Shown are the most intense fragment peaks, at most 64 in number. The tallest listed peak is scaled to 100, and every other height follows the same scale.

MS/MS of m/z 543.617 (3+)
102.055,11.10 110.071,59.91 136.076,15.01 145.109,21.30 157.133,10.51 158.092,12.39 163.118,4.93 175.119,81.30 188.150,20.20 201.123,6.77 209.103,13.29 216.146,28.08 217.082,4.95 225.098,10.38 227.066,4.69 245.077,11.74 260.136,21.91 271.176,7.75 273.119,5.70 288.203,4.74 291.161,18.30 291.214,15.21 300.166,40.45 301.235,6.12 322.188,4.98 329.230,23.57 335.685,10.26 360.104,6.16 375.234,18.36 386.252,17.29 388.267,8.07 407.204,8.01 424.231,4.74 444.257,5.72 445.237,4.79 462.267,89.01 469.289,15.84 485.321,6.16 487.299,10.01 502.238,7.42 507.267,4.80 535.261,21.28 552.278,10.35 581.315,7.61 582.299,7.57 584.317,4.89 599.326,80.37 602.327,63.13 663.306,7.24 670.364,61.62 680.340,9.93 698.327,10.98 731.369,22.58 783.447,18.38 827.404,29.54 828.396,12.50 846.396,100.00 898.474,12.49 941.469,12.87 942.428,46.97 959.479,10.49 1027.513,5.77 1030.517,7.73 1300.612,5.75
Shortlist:
- [iTRAQ4plex]-AIGTDEDLAHSSIR [99%]
PTMs: an iTRAQ 4-plex tag on the N-terminus; Chemical formula: C65[13C]3H113N20[15N]O25; Theoretical neutral mass: 1627.8287 Da; Matched intensity: 79%; Bond coverage: 13 of 13; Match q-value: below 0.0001; Measured neutral mass: 1627.829 Da; Residues whose order the peaks leave open: none
Identified fragments: 175.119 is y1; 288.203 is y2; 375.234 is y3; 462.267 is y4; 599.326 is y5; 300.166 is y5++; 670.364 is y6; 335.685 is y6++; 783.447 is y7; 898.474 is y8; 1027.513 is y9; 1300.612 is y12; 216.146 is b1; 329.230 is b2; 386.252 is b3; 487.299 is b4; 602.327 is b5; 731.369 is b6; 846.396 is b7; 959.479 is b8; 1030.517 is b9; 158.092 is y1-NH3; 271.176 is y2-NH3; 444.257 is y4-H2O; 445.237 is y4-NH3; 581.315 is y5-H2O; 582.299 is y5-NH3; 291.161 is y5-H2O++; 469.289 is b4-H2O; 584.317 is b5-H2O; 941.469 is b8-H2O; 188.150 is a1; 301.235 is a2; 201.123 is int. SI; 209.103 is int. AH; 217.082 is int. TD; 225.098 is int. HS; 227.066 is int. DE-H2O; 245.077 is int. DE; 322.188 is int. LAH; 360.104 is int. DED; 102.055 is imm. E; 110.071 is imm. H; 145.109 is whole tag

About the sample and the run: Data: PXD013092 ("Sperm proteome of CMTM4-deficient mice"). Species of origin: Mus musculus. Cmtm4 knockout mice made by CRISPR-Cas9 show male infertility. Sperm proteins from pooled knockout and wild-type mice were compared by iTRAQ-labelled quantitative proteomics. Conditions of this sample: material: sperm; itraq mix: Cmtm4 knockout and wild type. Protease for the digest: trypsin. Data were collected on Q Exactive.